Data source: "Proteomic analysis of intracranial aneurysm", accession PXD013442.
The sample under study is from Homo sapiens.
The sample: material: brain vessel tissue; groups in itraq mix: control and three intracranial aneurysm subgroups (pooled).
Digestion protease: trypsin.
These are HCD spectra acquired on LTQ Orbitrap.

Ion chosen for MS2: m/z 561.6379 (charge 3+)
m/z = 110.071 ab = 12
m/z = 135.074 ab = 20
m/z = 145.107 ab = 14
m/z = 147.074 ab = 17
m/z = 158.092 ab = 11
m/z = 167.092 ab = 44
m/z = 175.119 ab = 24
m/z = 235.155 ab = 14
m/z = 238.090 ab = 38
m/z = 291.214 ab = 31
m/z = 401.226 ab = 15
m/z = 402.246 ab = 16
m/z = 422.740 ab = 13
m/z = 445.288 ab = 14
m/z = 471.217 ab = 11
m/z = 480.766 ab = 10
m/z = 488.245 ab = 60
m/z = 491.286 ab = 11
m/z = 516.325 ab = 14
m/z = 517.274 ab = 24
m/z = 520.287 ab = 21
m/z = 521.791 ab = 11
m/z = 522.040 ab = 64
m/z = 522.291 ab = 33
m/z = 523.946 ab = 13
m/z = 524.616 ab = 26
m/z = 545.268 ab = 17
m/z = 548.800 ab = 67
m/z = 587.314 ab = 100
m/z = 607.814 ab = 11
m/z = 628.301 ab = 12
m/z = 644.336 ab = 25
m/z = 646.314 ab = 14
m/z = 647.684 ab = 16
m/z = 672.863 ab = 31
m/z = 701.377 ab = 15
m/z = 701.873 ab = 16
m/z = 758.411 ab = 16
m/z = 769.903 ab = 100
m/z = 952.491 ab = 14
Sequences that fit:
* [iTRAQ4plex]-H[Carbamidomethyl]IQK[iTRAQ4plex]EDVPSER	toss-up, 60%
* [iTRAQ4plex]-HIQK[iTRAQ4plex]E[Carbamidomethyl]DVPSER	long shot, 15%
Neutral mass: 1681.892 Da
Annotated peaks, assuming the first:
m/z = 110.071 ab = 12 ion = imm(H)
m/z = 135.074 ab = 20 ion = n/a
m/z = 145.107 ab = 14 ion = intact tag
m/z = 147.074 ab = 17 ion = n/a
m/z = 158.092 ab = 11 ion = y1-NH3+
m/z = 167.092 ab = 44 ion = n/a
m/z = 175.119 ab = 24 ion = y1+
m/z = 235.155 ab = 14 ion = n/a
m/z = 238.090 ab = 38 ion = n/a
m/z = 291.214 ab = 31 ion = n/a
m/z = 401.226 ab = 15 ion = n/a
m/z = 402.246 ab = 16 ion = n/a
m/z = 422.740 ab = 13 ion = n/a
m/z = 445.288 ab = 14 ion = n/a
m/z = 471.217 ab = 11 ion = y4-NH3+
m/z = 480.766 ab = 10 ion = n/a
m/z = 488.245 ab = 60 ion = y4+
m/z = 491.286 ab = 11 ion = b5++
m/z = 516.325 ab = 14 ion = n/a
m/z = 517.274 ab = 24 ion = int K[iTRAQ4plex]ED
m/z = 520.287 ab = 21 ion = n/a
m/z = 521.791 ab = 11 ion = n/a
m/z = 522.040 ab = 64 ion = n/a
m/z = 522.291 ab = 33 ion = n/a
m/z = 523.946 ab = 13 ion = n/a
m/z = 524.616 ab = 26 ion = n/a
m/z = 545.268 ab = 17 ion = n/a
m/z = 548.800 ab = 67 ion = b6++
m/z = 587.314 ab = 100 ion = y5+
m/z = 607.814 ab = 11 ion = y9-NH3++
m/z = 628.301 ab = 12 ion = n/a
m/z = 644.336 ab = 25 ion = n/a
m/z = 646.314 ab = 14 ion = n/a
m/z = 647.684 ab = 16 ion = n/a
m/z = 672.863 ab = 31 ion = y10++
m/z = 701.377 ab = 15 ion = n/a
m/z = 701.873 ab = 16 ion = n/a
m/z = 758.411 ab = 16 ion = n/a
m/z = 769.903 ab = 100 ion = n/a
m/z = 952.491 ab = 14 ion = n/a